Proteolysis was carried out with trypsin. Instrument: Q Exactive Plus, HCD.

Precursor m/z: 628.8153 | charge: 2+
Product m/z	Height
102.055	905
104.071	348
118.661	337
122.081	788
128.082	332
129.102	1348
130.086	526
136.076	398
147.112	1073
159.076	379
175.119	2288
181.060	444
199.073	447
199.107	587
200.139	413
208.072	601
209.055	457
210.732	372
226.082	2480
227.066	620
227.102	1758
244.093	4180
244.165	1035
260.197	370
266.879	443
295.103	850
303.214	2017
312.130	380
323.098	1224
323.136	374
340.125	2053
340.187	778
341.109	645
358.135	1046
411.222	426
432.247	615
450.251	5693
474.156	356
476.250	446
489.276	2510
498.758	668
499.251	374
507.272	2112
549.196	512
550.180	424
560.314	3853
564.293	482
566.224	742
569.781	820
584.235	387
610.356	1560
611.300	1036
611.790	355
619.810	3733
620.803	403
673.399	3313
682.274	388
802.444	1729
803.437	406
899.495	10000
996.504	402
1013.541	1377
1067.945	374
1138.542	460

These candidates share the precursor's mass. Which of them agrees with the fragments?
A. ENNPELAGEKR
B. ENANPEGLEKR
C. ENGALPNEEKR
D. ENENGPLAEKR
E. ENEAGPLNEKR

A fits best. Number of matched b and y ions: 14 for A, 6 for B, 6 for C, 6 for D and 6 for E.

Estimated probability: 0.99
Interpreted peaks: 102.06 = a1 | 175.12 = y1 | 199.11 = PE-CO internal | 226.08 = b2-H2O | 227.07 = b2-NH3 | 227.10 = PE internal | 244.09 = b2 | 303.21 = y2 | 340.13 = b3-H2O | 340.19 = PEL internal | 341.11 = b3-NH3 | 358.14 = b3 | 411.22 = PELA internal | 450.25 = y8^2+ | 489.28 = y4 | 498.76 = y9-NH3^2+ | 507.27 = y9^2+ | 560.31 = y5 | 564.29 = y10^2+ | 566.22 = b5-H2O | 584.24 = b5 | 619.81 = precursor-H2O^2+ | 673.40 = y6 | 802.44 = y7 | 899.50 = y8 | 996.50 = y9-NH3 | 1013.54 = y9